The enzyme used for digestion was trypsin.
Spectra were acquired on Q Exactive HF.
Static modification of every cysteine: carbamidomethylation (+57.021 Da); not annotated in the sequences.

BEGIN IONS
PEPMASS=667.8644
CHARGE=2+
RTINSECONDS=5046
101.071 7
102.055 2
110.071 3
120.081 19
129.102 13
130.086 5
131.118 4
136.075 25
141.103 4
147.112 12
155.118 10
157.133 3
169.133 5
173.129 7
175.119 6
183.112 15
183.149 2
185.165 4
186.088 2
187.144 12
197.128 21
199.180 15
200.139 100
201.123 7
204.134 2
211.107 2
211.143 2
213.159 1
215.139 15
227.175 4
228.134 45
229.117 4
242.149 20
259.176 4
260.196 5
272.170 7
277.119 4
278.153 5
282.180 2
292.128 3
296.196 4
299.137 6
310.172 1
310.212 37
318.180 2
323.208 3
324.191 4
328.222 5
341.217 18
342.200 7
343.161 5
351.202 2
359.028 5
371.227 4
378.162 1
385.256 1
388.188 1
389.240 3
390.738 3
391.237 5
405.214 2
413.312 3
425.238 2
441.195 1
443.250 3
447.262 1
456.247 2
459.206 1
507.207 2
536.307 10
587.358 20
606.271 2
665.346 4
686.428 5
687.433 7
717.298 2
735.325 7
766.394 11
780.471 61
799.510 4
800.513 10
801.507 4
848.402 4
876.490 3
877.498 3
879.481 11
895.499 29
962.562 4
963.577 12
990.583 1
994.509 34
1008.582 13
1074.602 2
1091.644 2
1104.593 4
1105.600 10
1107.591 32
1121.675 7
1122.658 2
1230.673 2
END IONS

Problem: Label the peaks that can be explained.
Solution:
Imm-E	102.055
Imm-F	120.081
y1-H2O	129.102
y1-NH3	130.086
y1	147.112
a2	200.139
b2-NH3	211.107
b2	228.134
y2	260.196
b3-H2O	323.208
b3-NH3	324.191
b3	341.217
int. LID	342.200
y3-H2O	371.227
int. TEF	378.162
y3	389.240
int. IDLT	443.250
b4	456.247
int. DLTE	459.206
int. TEFE	507.207
y4	536.307
y5	665.346
y6	766.394
y7	879.481
y8	994.509
y9	1107.591

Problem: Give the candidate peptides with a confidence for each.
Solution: NLIDLTEFEIK (firm)
Apparently also in the isolation window: LTLIDPANLLPR (2+, m/z 668.40): y1 175.119, b2 215.139, y2 272.170, b3 328.222, y3 385.256, y7 780.471, y8 895.499, y9 1008.582